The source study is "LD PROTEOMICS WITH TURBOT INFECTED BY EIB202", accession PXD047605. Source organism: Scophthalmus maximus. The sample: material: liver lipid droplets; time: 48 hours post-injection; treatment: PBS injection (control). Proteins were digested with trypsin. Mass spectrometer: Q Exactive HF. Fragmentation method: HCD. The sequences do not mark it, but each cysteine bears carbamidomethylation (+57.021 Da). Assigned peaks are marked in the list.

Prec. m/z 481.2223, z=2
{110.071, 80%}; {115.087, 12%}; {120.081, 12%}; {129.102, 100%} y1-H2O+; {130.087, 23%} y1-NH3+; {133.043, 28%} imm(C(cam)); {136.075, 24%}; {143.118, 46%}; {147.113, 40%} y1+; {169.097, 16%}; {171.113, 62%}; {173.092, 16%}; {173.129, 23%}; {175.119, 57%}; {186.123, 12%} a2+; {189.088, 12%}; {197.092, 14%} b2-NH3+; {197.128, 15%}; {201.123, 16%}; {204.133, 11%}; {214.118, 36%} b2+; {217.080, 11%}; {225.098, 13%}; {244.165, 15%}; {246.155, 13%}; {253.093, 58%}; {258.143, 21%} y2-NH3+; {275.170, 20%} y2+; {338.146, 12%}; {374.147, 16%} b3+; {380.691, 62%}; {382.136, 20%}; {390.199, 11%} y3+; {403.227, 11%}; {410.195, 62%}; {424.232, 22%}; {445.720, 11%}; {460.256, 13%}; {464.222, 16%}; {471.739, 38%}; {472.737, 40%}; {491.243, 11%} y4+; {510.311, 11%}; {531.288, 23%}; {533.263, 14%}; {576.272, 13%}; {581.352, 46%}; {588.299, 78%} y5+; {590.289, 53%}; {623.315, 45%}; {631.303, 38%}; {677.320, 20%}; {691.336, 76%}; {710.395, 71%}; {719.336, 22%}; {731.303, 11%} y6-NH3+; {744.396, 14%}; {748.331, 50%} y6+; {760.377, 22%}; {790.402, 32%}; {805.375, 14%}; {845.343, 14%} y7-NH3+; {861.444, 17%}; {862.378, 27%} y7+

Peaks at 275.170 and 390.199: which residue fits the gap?
The interval measures 115.029 and matches aspartate (D), residue mass 115.027.

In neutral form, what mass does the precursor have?
Subtract 1.00728 from the m/z and multiply the result by 2: 960.430 Da.

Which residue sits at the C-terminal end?
K, that is, lysine.

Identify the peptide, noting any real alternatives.
VNCPTDQK, very high, 99%

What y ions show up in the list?
y1, y2, y3, y4, y5, y6 and y7.

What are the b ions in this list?
b2 and b3.